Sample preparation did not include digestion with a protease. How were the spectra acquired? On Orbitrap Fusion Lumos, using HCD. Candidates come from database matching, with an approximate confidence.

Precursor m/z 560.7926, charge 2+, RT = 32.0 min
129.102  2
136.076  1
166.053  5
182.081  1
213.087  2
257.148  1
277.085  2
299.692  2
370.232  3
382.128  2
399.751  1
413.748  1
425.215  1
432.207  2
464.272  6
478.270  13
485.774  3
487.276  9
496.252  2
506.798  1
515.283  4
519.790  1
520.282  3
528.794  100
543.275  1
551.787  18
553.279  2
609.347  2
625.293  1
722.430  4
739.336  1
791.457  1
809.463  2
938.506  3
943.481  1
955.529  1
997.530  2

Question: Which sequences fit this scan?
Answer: {"RRAEILSEM[Oxidation]": "secure"}

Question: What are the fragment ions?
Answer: {"y1+": 166.053, "b4++": 257.148, "y2-H2O+": 277.085, "b6++": 370.232, "y3+": 382.128, "b7++": 413.748, "b8++": 478.270, "p-CH4SO++": 528.794, "p-H2O++": 551.787, "b5-NH3+": 609.347, "b6-NH3+": 722.430, "b7-NH3+": 809.463, "b8-NH3+": 938.506, "b8+": 955.529}

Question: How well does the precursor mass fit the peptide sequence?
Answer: Error in ppm: 0.0 (calculated m/z 560.7926).

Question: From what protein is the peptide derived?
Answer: 2'-5'-oligoadenylate synthase 3 (OAS3, Q9Y6K5), residues 93 to 101.